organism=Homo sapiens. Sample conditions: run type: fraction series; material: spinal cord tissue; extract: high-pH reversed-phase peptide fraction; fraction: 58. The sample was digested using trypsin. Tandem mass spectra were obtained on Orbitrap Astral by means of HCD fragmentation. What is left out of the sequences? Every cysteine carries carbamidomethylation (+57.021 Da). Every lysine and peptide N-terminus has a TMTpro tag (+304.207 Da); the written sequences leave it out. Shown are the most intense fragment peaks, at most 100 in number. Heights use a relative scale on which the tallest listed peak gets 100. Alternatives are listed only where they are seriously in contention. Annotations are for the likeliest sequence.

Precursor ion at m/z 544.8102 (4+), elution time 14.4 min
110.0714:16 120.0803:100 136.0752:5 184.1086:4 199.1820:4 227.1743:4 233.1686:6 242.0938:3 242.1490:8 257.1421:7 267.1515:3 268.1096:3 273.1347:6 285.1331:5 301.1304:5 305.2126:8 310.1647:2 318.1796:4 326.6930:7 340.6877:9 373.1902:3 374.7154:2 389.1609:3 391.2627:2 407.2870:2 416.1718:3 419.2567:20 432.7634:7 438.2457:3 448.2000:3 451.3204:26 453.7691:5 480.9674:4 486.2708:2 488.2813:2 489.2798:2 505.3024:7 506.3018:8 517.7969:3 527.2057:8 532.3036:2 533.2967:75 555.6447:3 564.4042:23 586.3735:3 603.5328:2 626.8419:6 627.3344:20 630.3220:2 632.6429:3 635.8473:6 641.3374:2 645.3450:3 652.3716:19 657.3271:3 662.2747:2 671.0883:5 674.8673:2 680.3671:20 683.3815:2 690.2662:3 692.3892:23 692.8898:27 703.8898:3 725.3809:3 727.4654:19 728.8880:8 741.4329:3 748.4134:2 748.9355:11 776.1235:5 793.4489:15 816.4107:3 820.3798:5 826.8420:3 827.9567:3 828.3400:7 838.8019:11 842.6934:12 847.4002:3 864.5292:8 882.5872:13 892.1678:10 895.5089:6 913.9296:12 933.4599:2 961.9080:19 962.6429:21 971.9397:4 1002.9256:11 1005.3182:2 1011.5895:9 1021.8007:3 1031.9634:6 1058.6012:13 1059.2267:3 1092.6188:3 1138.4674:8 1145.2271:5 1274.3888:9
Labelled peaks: 110.0714 imm H, 120.0803 imm F, 136.0752 imm Y, 199.1820 internal LI-CO, 227.1743 internal LI, 242.1490 internal IQ, 273.1347 internal HY-CO, 285.1331 internal FH, 301.1304 internal HY, 305.2126 cleaved tag, 373.1902 internal IQM, 391.2627 a1, 416.1718 internal MFH, 419.2567 b1, 432.7634 y4(2+), 448.2000 internal FHY, 451.3204 y1, 486.2708 internal LIQM, 505.3024 a2, 506.3018 y5(2+), 533.2967 b2, 564.4042 y2, 627.3344 y7-NH3(2+), 635.8473 y7(2+), 652.3716 a3, 680.3671 b3, 692.3892 y8(2+), 692.8898 y8(2+) 13C, 725.3809 b9(2+), 727.4654 y3, 748.9355 y9(2+), 793.4489 b4, 864.5292 y4, 1011.5895 y5
Hits:
#1 NNFLIQMFHYIK (prob. 99%)
Monoisotopic mass: 2175.2160 Da | Matched intensity: 60% | Backbone bonds with an ion: 10 of 11 | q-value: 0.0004 | Source protein: Aspartoacylase (ASPA, P45381) | Residues: 133-144 | Species: Homo sapiens | Observed mass: 2175.212 Da